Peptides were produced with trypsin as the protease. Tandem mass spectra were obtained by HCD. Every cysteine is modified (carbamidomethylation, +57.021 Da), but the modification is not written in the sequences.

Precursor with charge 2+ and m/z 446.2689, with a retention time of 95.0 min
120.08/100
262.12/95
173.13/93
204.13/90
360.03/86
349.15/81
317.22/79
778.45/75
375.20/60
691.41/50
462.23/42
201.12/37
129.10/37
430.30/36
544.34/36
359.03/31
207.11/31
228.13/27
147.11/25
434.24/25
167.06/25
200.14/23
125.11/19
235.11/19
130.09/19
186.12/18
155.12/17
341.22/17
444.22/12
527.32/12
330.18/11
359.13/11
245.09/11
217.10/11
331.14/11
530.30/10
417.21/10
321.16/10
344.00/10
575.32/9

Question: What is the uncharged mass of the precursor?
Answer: 890.523 Da, from (m/z − 1.00728) × 2.

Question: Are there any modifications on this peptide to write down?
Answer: Nope.

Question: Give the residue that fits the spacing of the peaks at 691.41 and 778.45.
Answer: They sit 87.04 apart, and that matches serine (S) (residue mass 87.03).

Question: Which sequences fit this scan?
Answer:
- LSFNLLGK, probability 0.99

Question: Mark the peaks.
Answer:
* 120.08 = immonium F
* 129.10 = y1-H2O+
* 130.09 = y1-NH3+
* 147.11 = y1+
* 173.13 = a2+
* 186.12 = y2-H2O+
* 200.14 = int(NL-CO)
* 201.12 = b2+
* 204.13 = y2+
* 207.11 = int(SF-CO)
* 217.10 = int(SF-H2O)
* 228.13 = int(NL)
* 235.11 = int(SF)
* 262.12 = int(FN)
* 317.22 = y3+
* 330.18 = b3-H2O+
* 331.14 = int(SFN-H2O)
* 341.22 = int(NLL)
* 349.15 = int(SFN)
* 375.20 = int(FNL)
* 430.30 = y4+
* 434.24 = a4+
* 444.22 = b4-H2O+
* 462.23 = b4+
* 527.32 = y5-NH3+
* 544.34 = y5+
* 575.32 = b5+
* 691.41 = y6+
* 778.45 = y7+

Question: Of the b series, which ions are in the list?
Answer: b2, b4 and b5.